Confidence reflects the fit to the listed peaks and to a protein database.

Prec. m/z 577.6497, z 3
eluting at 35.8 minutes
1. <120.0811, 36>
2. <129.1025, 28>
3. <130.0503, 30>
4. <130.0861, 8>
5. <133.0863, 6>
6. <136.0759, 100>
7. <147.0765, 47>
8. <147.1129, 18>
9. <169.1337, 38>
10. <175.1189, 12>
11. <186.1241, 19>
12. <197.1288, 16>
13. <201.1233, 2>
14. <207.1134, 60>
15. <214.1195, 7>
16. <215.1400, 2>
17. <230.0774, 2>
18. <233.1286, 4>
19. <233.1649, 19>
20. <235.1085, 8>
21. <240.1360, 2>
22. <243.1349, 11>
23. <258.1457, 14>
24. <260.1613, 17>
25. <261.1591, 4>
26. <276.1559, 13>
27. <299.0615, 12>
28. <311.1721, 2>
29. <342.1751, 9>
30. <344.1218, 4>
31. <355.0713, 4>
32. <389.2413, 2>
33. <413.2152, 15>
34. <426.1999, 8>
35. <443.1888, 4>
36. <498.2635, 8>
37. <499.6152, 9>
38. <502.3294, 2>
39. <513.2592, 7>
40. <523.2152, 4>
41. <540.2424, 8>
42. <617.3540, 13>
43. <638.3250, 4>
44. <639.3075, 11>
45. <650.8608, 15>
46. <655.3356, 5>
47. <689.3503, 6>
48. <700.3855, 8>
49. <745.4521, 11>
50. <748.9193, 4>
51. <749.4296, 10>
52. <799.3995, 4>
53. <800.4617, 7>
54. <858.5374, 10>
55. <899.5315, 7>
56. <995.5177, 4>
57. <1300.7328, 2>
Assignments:
147.11,y1 +K
276.16,y2 +E
389.24,y3 +I
502.33,y4 +I
617.35,y5 +D
745.45,y6 +K
858.54,y7 +L
1300.73,y11
650.86,y11++
700.39,y12++ +V
748.92,y13++ +P
499.62,y13+++
235.11,b2 +AY
129.10,y1-H2O
130.09,y1-NH3
258.15,y2-H2O
413.22,b4-H2O
207.11,a2
169.13,internal-PV-CO
186.12,internal-VN-CO
197.13,internal-PV
214.12,internal-VN
215.14,internal-IE-CO
230.08,internal-ND
243.13,internal-IE
311.17,internal-PVN
344.12,internal-NDN
426.20,internal-PVND
443.19,internal-VNDN
540.24,internal-PVNDN
639.31,internal-PVNDNV
136.08,imm Y
Best hit: AYPVNDNVLKDIIEK (confidence 99%)
PTMs: none; Molecular formula: C78H127N19O25; Error: +1.3 ppm; Intensity explained: 64%; Backbone bonds with an ion: 10 of 14; Protein match: Thimet oligopeptidase (LMXM_26_1570, E9AYD6); Residues: 249-263

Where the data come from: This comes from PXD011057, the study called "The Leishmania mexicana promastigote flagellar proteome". Organism of origin: Leishmania mexicana MHOM/GT/2001/U1103. Sample conditions: run type: fraction series; time: promastigote stage; material: deflagellated cell bodies; extract: detergent-soluble (1% octylglucoside supernatant); fraction: gel slice 3. Digestion was done with trypsin. Acquisition was done on Q Exactive.